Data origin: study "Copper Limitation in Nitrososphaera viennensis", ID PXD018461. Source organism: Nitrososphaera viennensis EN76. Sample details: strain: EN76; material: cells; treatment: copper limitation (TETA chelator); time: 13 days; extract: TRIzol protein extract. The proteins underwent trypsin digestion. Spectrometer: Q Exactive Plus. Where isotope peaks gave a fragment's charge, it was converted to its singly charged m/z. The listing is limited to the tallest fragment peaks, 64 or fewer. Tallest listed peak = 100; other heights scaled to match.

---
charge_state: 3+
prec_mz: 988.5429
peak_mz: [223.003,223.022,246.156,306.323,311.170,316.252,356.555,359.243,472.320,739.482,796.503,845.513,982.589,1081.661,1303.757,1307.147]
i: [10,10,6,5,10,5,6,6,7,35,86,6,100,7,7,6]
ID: IGLSAGPVFVVSDINGNQNVWGPGIILAR, 90%
PTMs: none | Formula: C135H215N37O38 | Precursor mass error: +1.3 ppm | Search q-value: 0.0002 | Taxon: Nitrososphaera viennensis
Annotation:
- y2, 246.156
- y3, 359.243
- y4, 472.320
- y7, 739.482
- y8, 796.503
- y9, 982.589
- y10, 1081.661